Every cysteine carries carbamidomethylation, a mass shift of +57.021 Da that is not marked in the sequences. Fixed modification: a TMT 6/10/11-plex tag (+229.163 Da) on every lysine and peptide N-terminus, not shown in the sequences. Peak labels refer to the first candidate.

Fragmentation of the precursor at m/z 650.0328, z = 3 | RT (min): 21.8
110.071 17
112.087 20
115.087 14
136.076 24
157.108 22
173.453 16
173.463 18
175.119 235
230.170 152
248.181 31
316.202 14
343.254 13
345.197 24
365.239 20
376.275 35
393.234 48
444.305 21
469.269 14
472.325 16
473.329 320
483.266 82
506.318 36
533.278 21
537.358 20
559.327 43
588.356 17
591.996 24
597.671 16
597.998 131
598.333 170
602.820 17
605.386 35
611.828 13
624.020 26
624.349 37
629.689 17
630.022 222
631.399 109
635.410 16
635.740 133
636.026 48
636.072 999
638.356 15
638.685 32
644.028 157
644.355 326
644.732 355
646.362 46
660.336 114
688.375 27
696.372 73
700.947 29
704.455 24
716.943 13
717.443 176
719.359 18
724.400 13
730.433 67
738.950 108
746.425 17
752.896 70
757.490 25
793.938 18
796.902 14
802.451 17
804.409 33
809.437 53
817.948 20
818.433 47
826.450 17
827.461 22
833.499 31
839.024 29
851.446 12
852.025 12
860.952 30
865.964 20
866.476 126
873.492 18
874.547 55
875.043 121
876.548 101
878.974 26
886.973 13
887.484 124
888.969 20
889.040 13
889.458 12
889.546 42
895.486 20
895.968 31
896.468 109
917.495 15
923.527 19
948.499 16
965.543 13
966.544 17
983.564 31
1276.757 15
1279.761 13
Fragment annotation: {"175.119": "y1 +R", "444.305": "y3 +LR", "983.564": "y8", "802.451": "y13++", "345.197": "b1 +D", "533.278": "b3 +TS", "646.362": "b4 +L", "483.266": "b6++ +YR", "688.375": "b10++", "752.896": "b11++ +E", "887.484": "b13++ +LR", "157.108": "y1-H2O", "966.544": "y8-NH3", "793.938": "y13-NH3++", "948.499": "b6-NH3", "878.974": "b13-NH3++", "644.028": "precursor-H2O+++", "644.355": "precursor-NH3+++", "112.087": "immonium R-NH3", "136.076": "immonium Y", "230.170": "cleaved tag"}
Peptide call: DTSLYRPALEELRR
P(correct): 99%
Modifications: only the fixed ones | Theoretical neutral mass: 1947.0741 Da | Matched intensity: 23% | Bond coverage: 7 of 13 | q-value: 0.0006 | From protein: 26S proteasome non-ATPase regulatory subunit 2 (PSMD2, Q13200) | Taxon: Homo sapiens | Precursor neutral mass: 1947.077 Da | Residues whose order the peaks leave open: T2-S3, Y5-R6, P7-E10, L12-R13

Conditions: The sample was taken from Homo sapiens. Recorded for this sample: material: sperm from semen; clinical group: normal. Protease used: trypsin. The measurements used Orbitrap Fusion as the mass spectrometer and HCD for fragmentation.